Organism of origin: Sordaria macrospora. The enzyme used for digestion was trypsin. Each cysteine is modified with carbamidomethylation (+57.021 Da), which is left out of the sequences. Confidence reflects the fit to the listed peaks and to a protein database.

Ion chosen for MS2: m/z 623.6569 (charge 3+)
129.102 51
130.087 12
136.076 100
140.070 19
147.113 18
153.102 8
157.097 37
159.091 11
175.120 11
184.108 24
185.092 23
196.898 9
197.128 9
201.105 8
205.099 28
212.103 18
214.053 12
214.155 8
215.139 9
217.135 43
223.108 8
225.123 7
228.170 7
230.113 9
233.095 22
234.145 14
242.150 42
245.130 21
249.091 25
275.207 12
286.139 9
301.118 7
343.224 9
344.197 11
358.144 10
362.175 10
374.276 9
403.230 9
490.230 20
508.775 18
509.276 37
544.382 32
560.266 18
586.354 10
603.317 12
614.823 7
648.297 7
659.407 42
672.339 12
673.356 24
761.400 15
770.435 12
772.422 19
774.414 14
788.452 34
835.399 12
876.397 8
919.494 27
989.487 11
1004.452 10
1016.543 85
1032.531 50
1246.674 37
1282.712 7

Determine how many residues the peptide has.
It has 16 residues.

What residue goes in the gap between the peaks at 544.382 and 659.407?
The gap amounts to 115.025; the matching residue is asparagine (N) with deamidation at residue mass 115.027.

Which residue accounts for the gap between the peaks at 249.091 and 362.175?
The distance between the peaks is 113.084, which fits the residue mass of leucine or isoleucine (L/I), 113.084.

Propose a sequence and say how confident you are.
TM(ox)LQISYPMEN(deam)GIVKK (very strong, 99%)

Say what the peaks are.
147.113: y1+
275.207: y2+
374.276: y3+
544.382: y5+
659.407: y6+
788.452: y7+
919.494: y8+
1016.543: y9+
508.775: y9++
249.091: b2+
362.175: b3+
490.230: b4+
603.317: b5+
129.102: y1-H2O+
130.087: y1-NH3+
770.435: y7-H2O+
185.092: b2-CH4SO+
672.339: b6-H2O+
835.399: b7-H2O+
286.139: internal N(deam)GI
358.144: internal PME
136.076: imm. Y

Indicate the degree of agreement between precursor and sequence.
Since the calculated m/z is 623.6547, the error works out to +3.5 ppm.